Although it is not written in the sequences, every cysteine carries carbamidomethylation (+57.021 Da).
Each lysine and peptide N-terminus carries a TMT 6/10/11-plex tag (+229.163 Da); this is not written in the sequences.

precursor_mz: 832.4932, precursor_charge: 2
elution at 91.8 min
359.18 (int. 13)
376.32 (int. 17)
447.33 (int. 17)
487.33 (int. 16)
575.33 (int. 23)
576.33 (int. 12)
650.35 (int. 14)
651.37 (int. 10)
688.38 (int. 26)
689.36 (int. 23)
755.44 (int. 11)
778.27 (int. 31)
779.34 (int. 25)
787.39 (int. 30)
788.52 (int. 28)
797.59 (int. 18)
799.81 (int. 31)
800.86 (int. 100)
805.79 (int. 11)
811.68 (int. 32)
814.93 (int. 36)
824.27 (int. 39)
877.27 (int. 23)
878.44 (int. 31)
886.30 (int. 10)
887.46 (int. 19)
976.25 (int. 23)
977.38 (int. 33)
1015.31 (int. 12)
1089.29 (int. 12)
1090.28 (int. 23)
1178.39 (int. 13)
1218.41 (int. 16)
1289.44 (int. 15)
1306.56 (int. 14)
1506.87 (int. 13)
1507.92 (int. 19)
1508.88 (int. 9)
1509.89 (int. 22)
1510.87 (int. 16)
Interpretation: EQYQVVIQAK
Confidence: very high, 99%
Other possibilities: nothing close
Modified residues: only the fixed ones; Elemental formula: C70[13C]8H128N16[15N]2O21; Precursor mass error: +0.5 ppm; Intensity explained: 32%; Cleavages seen: 9 of 9; Precursor neutral mass: 1662.972 Da
Ion assignments:
359.18 (int. 13) b_1
376.32 (int. 17) y_1
447.33 (int. 17) y_2
487.33 (int. 16) b_2
575.33 (int. 23) y_3
576.33 (int. 12) n/a
650.35 (int. 14) b_3
651.37 (int. 10) n/a
688.38 (int. 26) y_4
689.36 (int. 23) n/a
755.44 (int. 11) n/a
778.27 (int. 31) b_4
779.34 (int. 25) n/a
787.39 (int. 30) y_5
788.52 (int. 28) n/a
797.59 (int. 18) n/a
799.81 (int. 31) n/a
800.86 (int. 100) n/a
805.79 (int. 11) n/a
811.68 (int. 32) n/a
814.93 (int. 36) n/a
824.27 (int. 39) precursor-NH3 2+
877.27 (int. 23) b_5
878.44 (int. 31) n/a
886.30 (int. 10) y_6
887.46 (int. 19) n/a
976.25 (int. 23) b_6
977.38 (int. 33) n/a
1015.31 (int. 12) n/a
1089.29 (int. 12) n/a
1090.28 (int. 23) n/a
1178.39 (int. 13) n/a
1218.41 (int. 16) n/a
1289.44 (int. 15) n/a
1306.56 (int. 14) n/a
1506.87 (int. 13) n/a
1507.92 (int. 19) n/a
1508.88 (int. 9) n/a
1509.89 (int. 22) n/a
1510.87 (int. 16) n/a

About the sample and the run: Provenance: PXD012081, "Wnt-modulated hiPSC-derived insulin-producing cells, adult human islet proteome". In terms of species, the sample is from Homo sapiens. The peptides result from digestion with trypsin. Mass spectrometer Orbitrap Fusion, fragmentation CID. Fragments were measured at unit resolution, so match them within 0.5 m/z.